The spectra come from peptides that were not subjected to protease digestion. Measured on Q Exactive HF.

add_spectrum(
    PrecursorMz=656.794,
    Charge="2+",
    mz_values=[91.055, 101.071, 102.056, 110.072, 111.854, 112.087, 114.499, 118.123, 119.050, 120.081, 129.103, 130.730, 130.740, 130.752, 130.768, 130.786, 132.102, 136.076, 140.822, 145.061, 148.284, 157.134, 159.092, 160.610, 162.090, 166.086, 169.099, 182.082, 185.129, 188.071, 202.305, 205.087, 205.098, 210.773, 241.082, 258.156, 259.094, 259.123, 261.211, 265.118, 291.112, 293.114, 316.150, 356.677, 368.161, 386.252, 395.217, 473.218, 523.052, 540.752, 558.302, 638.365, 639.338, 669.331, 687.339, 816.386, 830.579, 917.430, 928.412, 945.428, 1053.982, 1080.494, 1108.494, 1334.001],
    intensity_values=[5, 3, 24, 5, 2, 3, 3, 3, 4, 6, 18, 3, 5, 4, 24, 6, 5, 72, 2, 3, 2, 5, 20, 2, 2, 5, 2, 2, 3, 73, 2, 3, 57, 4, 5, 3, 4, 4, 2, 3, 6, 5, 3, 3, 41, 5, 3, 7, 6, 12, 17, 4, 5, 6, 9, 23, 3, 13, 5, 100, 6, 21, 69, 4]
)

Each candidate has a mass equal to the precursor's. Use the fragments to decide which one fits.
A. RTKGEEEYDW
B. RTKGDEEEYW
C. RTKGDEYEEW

RTKGDEEEYW, listed as B. Matching the b and y ions to the spectrum gives 4 for A, 10 for B and 6 for C.

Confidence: 99%
Interpreted peaks: 205.098 is y1, 368.161 is y2, 258.156 is b2, 386.252 is b3, 558.302 is b5, 687.339 is b6, 816.386 is b7, 945.428 is b8, 473.218 is b8^2, 1108.494 is b9, 669.331 is b6-H2O, 917.430 is a8, 1080.494 is a9, 241.082 is internal EE-H2O, 259.094 is internal EE, 265.118 is internal EY-CO, 293.114 is internal EY, 102.056 is immonium E, 112.087 is immonium R-NH3, 136.076 is immonium Y, 159.092 is immonium W